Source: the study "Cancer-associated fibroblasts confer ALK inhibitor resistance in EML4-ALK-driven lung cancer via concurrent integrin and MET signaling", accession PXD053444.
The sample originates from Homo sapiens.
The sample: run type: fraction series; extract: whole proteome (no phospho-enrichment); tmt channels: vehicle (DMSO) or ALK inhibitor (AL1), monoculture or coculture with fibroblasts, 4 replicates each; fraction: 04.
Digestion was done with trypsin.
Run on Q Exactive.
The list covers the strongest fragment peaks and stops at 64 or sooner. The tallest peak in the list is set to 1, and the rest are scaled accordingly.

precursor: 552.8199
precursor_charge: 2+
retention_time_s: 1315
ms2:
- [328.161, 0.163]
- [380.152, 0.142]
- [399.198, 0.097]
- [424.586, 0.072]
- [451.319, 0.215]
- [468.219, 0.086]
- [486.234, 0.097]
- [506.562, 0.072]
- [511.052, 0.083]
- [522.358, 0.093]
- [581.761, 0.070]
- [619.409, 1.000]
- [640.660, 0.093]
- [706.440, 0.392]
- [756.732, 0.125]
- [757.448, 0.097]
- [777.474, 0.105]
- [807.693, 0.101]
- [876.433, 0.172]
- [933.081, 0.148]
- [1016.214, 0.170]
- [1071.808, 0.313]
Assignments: y1 +K[TMTpro] = 451.32, y2 +A = 522.36, y3 +P = 619.41, y4 +S = 706.44, y5 +A = 777.47, b4 = 328.16, b5 +A = 399.20, b6 +S = 486.23, b6-18 = 468.22
What it could be:
#1 GAQAASPAK[TMTpro] | 99%
Mods: a TMTpro tag on K9
Error: -0.6 ppm
Matched intensity: 58%
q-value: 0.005
Organism: Homo sapiens
Neutral mass: 1103.625 Da
Residues whose order the peaks leave open: G1-A4